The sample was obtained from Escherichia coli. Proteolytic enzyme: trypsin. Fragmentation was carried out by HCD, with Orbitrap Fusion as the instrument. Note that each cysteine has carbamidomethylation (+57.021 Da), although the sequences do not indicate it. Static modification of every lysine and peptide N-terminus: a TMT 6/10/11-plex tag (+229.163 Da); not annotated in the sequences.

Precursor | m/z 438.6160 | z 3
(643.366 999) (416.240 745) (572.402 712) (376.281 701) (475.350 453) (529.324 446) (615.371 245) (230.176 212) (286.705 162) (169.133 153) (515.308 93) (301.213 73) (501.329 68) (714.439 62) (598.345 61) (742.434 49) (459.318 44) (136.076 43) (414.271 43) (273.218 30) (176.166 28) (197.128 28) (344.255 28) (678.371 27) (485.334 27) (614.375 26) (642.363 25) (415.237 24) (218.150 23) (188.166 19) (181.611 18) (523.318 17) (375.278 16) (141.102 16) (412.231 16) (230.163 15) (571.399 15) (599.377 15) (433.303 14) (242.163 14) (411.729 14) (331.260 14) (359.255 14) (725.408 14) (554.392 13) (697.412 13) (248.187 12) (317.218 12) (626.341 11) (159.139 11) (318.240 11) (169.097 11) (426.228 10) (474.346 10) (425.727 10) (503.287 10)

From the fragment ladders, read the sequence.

The precursor sits at m/z 438.6160 with charge 3+, so the neutral mass is 1312.826 Da.

The y ions, taken from the C-terminus, build up from water plus a proton (19.018):
y1 376.281: +357.263 = K(+229.16)
y2 475.350: +99.069 = V
y3 572.402: +97.052 = P
From the final y ion to the whole peptide (MH+): 741.43 = a gap, left open

b series, read from the N-terminus, starting from a proton (1.007):
b1 301.213: +300.206 = A with the terminal +229.16
b2 416.240: +115.027 = D
b3 529.324: +113.084 = L/I
b4 643.366: +114.042 = N
b5 742.434: +99.068 = V
Gap between the last b ion and the whole peptide (MH+, less water): 553.39 = a gap, left open

For the matched peptide, ADLNVPVK, the calculated mass is 1312.812 Da. The mass differences alone cannot distinguish L from I.

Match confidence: 0.99
Peak labels: 273.218 (a1+) | 286.705 (y3++) | 301.213 (b1+) | 359.255 (y1-NH3+) | 376.281 (y1+) | 416.240 (b2+) | 475.350 (y2+) | 501.329 (a3+) | 529.324 (b3+) | 554.392 (y3-H2O+) | 572.402 (y3+) | 615.371 (a4+) | 626.341 (b4-NH3+) | 643.366 (b4+) | 714.439 (a5+) | 725.408 (b5-NH3+) | 742.434 (b5+)